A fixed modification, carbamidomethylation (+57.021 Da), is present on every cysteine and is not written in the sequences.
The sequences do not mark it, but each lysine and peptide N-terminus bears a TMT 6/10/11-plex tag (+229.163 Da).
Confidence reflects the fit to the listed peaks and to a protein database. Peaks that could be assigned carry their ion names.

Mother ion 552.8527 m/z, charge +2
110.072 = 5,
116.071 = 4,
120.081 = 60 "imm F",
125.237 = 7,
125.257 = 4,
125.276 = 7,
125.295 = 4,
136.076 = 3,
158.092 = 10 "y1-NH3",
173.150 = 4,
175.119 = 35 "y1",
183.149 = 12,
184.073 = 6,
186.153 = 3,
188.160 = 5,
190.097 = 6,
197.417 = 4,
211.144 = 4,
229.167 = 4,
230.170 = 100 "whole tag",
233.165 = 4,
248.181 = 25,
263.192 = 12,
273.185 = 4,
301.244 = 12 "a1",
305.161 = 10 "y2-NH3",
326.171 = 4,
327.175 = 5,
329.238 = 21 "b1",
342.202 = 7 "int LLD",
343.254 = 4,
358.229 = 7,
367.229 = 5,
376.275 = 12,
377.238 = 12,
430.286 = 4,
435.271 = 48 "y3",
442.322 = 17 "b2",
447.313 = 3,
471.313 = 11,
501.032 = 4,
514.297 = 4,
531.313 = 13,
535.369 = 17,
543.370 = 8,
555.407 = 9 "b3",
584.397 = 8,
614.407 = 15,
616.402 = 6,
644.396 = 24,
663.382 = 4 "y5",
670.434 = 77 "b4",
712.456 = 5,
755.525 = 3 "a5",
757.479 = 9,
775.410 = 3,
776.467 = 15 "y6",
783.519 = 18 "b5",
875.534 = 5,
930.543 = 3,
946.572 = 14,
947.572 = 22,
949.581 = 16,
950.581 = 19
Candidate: VLLDLFR (0.50); alternatively VILDIFR (0.50)
Neutral mass: 1103.691 Da

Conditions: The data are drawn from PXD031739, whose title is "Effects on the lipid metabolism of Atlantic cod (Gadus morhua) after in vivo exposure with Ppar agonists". Species: Gadus morhua. Juvenile male Atlantic cod were injected with the Ppar agonists WY-14,643 or GW501516 at low and high dose, or with solvent control. Liver proteomics with TMT 10-plex labelling was used to study effects on lipid metabolism. Conditions of this sample: material: liver. Protease: trypsin. Spectra were acquired by HCD fragmentation; the instrument was Q Exactive.